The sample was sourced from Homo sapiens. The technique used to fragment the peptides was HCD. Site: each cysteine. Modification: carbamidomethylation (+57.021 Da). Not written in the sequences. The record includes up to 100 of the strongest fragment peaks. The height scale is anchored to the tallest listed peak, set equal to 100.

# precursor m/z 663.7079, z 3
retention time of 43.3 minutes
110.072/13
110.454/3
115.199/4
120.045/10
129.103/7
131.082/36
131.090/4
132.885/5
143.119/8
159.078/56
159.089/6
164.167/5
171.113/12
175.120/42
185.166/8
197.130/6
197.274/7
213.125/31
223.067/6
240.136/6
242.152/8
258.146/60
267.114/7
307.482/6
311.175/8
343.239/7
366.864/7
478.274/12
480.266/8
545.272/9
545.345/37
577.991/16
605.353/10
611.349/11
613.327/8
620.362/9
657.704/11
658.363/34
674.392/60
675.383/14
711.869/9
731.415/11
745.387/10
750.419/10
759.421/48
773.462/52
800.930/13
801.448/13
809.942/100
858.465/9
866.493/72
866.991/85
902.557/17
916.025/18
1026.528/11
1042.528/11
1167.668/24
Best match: SAVLTGHRHEKVEAVLSR
Probability correct: 0.99
PTMs: none | Elemental formula: C85H145N29O26 | Error: +5.2 ppm | Share of listed intensity explained: 72% | Bonds covered: 10 of 17 | Protein: EMILIN-1 (EMILIN1, Q9Y6C2) | Order not fixed by the main ion series: S1-A2, G6-R8, E10-K11, A14-S17
Ions assigned:
immonium H: 110.072
a2: 131.082
internal AV-28: 143.119
b2: 159.078
internal AV: 171.113
y1: 175.120
b3-18: 240.136
b3: 258.146
b9^2: 480.266
y5: 545.345
precursor-18^3: 657.704
b12^2: 658.363
y6: 674.392
y13-18^2: 750.419
y13^2: 759.421
y7: 773.462
y14-18^2: 800.930
y14-17^2: 801.448
y14^2: 809.942
y15^2: 866.493
y15^2+i: 866.991
y16^2: 916.025
y10: 1167.668